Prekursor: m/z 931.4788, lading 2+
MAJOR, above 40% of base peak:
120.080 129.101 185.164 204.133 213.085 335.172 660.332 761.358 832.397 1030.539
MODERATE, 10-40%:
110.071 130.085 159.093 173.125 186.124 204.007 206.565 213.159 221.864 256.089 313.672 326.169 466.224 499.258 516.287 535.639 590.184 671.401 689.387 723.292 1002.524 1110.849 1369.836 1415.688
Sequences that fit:
1. [Carbamidomethyl]-GRLDFDAVVATPDLMGK (confidence 0.35)
Assignments:
ion	m/z
Imm-F	120.080
y1-H2O	129.101
y1-NH3	130.085
y2-H2O	186.124
y2	204.133
internal PD	213.085
internal PDL	326.169
y3	335.172
b8 2+	466.224
b4	499.258
y6	660.332
b6	761.358
b7	832.397
a9	1002.524
b9	1030.539

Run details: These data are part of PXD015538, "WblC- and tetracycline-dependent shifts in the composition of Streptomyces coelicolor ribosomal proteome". The sample was obtained from Streptomyces coelicolor A3(2). Sample conditions: strain: A3(2); material: 70S ribosome fraction; genotype: wblC deletion mutant; treatment: tetracycline; dose: 0.25 µg/ml; time: 2 h. Peptides were produced with trypsin as the protease. Mass spectrometer: Q Exactive. Fragmentation method: HCD.